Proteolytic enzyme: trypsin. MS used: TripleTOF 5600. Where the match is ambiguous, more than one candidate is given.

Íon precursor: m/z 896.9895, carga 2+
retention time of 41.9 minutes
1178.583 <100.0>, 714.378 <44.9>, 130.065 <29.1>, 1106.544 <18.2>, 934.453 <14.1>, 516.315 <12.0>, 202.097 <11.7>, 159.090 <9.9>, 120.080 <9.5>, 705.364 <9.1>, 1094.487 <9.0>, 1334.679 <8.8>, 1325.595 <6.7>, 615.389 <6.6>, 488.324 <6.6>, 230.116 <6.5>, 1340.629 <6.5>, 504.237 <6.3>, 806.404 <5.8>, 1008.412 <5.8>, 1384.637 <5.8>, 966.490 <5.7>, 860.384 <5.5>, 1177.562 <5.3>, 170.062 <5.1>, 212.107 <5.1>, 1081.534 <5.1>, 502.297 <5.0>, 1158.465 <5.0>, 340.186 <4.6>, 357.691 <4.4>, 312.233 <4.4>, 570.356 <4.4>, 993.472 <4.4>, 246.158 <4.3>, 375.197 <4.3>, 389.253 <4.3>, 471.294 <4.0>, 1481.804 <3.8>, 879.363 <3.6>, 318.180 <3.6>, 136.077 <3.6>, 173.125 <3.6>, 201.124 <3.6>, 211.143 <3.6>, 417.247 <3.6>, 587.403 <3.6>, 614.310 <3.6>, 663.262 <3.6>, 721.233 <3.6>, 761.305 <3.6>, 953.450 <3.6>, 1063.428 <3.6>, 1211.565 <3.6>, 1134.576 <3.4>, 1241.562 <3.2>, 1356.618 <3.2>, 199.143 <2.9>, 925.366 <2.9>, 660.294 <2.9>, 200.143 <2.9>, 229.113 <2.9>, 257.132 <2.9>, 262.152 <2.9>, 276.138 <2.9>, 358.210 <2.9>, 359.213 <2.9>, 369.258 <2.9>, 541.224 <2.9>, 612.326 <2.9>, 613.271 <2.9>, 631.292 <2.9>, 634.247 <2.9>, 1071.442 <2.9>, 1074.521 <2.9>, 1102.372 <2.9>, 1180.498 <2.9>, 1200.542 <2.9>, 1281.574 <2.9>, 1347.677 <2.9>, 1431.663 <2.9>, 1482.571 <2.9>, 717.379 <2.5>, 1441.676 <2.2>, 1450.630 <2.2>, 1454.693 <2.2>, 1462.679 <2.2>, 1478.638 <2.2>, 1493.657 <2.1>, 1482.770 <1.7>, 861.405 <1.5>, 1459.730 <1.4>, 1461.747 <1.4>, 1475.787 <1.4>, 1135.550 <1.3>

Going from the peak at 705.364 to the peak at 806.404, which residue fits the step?
The gap equals 101.040 and corresponds to threonine (T), which has a residue mass of 101.048.

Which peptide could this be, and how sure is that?
VVLFGVPGAFTPTC[Carbamidomethyl]SLK
Estimated confidence: near certain, 99%

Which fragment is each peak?
* 120.080 = Imm-F
* 199.143 = b2
* 312.233 = b3
* 318.180 = internal LFG
* 417.247 = internal VLFG
* 488.324 = a5
* 504.237 = y9-NH3 2+
* 516.315 = b5
* 615.389 = b6
* 705.364 = y6
* 806.404 = y7
* 1081.534 = y10
* 1178.583 = y11
* 1334.679 = y13

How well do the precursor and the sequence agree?
Computed m/z 896.9869, giving +2.9 ppm error.

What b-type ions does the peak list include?
b2, b3, b5 and b6.

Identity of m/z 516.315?
Identity of m/z 516.315: b5 - the first 5 residues (VVLFG), charge 1+.